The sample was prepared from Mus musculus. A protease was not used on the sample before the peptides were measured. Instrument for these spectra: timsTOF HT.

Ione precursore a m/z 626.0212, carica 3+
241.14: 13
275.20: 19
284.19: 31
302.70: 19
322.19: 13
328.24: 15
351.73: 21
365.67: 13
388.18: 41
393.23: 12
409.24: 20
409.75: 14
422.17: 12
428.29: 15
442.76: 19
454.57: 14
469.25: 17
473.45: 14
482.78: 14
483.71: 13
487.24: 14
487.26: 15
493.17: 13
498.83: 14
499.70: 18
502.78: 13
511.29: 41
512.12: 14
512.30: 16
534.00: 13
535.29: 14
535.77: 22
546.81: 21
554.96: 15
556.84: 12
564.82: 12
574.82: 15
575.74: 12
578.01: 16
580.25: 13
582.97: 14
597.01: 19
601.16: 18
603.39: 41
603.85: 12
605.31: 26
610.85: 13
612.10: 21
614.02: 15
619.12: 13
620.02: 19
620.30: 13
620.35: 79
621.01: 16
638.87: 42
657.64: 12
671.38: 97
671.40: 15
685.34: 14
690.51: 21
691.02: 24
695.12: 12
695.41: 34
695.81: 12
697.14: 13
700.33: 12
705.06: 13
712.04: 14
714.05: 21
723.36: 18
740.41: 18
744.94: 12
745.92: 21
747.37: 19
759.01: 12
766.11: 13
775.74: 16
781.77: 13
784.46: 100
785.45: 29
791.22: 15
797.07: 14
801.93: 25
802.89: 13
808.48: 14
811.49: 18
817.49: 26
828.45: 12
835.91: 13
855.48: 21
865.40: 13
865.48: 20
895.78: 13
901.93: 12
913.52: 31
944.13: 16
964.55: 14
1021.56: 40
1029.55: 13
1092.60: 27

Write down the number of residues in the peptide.
It contains 18 residues.

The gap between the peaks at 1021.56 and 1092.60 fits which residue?
The gap amounts to 71.04; the matching residue is alanine (A) at residue mass 71.04.

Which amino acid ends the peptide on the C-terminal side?
K (lysine).

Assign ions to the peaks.
275.20 (y2); 603.39 (y5); 351.73 (y6^2); 817.49 (y7); 409.24 (y7^2); 964.55 (y8); 482.78 (y8^2); 1021.56 (y9); 511.29 (y9^2); 1092.60 (y10); 546.81 (y10^2); 638.87 (y12^2); 695.41 (y13^2); 744.94 (y14^2); 597.01 (y17^3); 388.18 (b4); 487.26 (b5); 671.38 (b7); 784.46 (b8); 855.48 (b9); 865.48 (b17^2); 502.78 (y9-NH3^2); 469.25 (b5-H2O); 620.02 (parent-H2O^3); 620.35 (parent-NH3^3)

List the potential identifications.
SGDKVLALAGFDVEKAKK
P(correct): 0.99